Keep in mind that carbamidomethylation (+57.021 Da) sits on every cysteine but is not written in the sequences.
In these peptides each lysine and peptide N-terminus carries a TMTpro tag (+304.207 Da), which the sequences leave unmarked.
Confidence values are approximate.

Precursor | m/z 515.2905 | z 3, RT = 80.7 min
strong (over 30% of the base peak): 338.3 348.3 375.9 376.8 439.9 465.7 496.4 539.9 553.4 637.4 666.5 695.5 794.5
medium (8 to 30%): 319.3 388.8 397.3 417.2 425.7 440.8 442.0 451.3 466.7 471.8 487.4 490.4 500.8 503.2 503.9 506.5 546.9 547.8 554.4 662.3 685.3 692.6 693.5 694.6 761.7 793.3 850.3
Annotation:
338.3,y2
439.9,b5++
490.4,b2
496.4,b6++
539.9,b7++
553.4,y4
554.4,y4 13C
637.4,b3
666.5,y5
685.3,b9++
794.5,y6
Leading candidate: GQFLQLSQYR - 99%
Chemical formula: C64[13C]7H111N17[15N]2O19 | Precursor error: +1.1 ppm | Cleavages seen: 8 of 9 | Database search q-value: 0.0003 | Protein's organism: Mus musculus | Neutral mass: 1542.850 Da | Order taken from the database: G1-Q2

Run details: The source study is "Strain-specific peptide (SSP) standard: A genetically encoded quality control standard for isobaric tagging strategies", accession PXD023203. The sample analysed here came from Mus musculus. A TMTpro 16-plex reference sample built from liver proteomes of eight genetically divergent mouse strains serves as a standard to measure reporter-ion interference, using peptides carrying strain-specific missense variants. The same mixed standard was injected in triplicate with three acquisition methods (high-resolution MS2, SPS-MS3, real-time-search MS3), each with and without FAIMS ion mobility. Sample conditions: material: liver; mixed channels: liver from 8 mouse strains (129S1/SvImJ, A/J, C57BL/6J, CAST/EiJ, NOD/ShiLtJ, NZO/HlLtJ, PWK/PhJ, WSB/EiJ). Digestion of the proteins employed trypsin. MS instrument: Orbitrap Eclipse | fragmentation: CID. Fragment m/z values are accurate only to about 0.5.